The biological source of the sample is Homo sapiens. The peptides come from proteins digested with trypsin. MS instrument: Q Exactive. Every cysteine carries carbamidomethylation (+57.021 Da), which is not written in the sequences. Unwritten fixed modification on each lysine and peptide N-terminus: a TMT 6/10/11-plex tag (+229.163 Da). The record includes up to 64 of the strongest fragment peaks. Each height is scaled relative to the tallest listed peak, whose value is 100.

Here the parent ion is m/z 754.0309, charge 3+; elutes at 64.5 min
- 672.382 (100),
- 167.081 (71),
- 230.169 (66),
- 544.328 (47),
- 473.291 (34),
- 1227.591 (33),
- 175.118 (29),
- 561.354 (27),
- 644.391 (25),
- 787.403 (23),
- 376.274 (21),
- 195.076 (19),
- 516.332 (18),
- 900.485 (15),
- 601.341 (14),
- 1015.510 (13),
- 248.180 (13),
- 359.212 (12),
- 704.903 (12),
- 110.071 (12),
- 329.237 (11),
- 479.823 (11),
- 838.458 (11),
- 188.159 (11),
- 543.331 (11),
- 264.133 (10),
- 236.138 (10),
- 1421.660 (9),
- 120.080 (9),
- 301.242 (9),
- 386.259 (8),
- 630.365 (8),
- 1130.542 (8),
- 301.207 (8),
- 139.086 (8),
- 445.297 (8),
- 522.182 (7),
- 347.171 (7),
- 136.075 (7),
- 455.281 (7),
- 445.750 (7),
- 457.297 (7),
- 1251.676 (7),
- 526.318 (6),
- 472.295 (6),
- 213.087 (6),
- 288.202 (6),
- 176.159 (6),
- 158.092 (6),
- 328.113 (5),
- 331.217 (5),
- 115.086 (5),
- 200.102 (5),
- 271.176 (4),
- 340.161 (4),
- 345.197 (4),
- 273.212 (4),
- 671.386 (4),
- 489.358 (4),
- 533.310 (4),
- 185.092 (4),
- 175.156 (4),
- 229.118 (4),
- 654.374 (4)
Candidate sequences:
  VGSAQPS[+79.9663]PPDDLDAGGLAQR - 70%
  VGS[+79.9663]AQPSPPDDLDAGGLAQR - 25%
Positional isomers that this scan does not fully resolve.
Protein: EH domain-binding protein 1-like protein 1 (EHBP1L1, Q8N3D4)
Peak labels (first sequence):
- 672.382 (100) "b5",
- 167.081 (71) "?",
- 230.169 (66) "intact tag",
- 544.328 (47) "b4",
- 473.291 (34) "b3",
- 1227.591 (33) "y12",
- 175.118 (29) "y1",
- 561.354 (27) "?",
- 644.391 (25) "a5",
- 787.403 (23) "y8",
- 376.274 (21) "?",
- 195.076 (19) "?",
- 516.332 (18) "a4",
- 900.485 (15) "y9",
- 601.341 (14) "y6",
- 1015.510 (13) "y10",
- 248.180 (13) "?",
- 359.212 (12) "?",
- 704.903 (12) "?",
- 110.071 (12) "?",
- 329.237 (11) "b1",
- 479.823 (11) "?",
- 838.458 (11) "b7-H3PO4",
- 188.159 (11) "?",
- 543.331 (11) "?",
- 264.133 (10) "?",
- 236.138 (10) "?",
- 1421.660 (9) "?",
- 120.080 (9) "?",
- 301.242 (9) "a1",
- 386.259 (8) "b2",
- 630.365 (8) "?",
- 1130.542 (8) "b9",
- 301.207 (8) "?",
- 139.086 (8) "?",
- 445.297 (8) "a3",
- 522.182 (7) "?",
- 347.171 (7) "?",
- 136.075 (7) "?",
- 455.281 (7) "b3-H2O",
- 445.750 (7) "?",
- 457.297 (7) "?",
- 1251.676 (7) "?",
- 526.318 (6) "b4-H2O",
- 472.295 (6) "?",
- 213.087 (6) "internal PD",
- 288.202 (6) "?",
- 176.159 (6) "?",
- 158.092 (6) "y1-NH3",
- 328.113 (5) "internal PDD",
- 331.217 (5) "?",
- 115.086 (5) "?",
- 200.102 (5) "internal AQ",
- 271.176 (4) "?",
- 340.161 (4) "?",
- 345.197 (4) "?",
- 273.212 (4) "?",
- 671.386 (4) "?",
- 489.358 (4) "?",
- 533.310 (4) "?",
- 185.092 (4) "internal PD-CO",
- 175.156 (4) "?",
- 229.118 (4) "internal DL",
- 654.374 (4) "b5-H2O"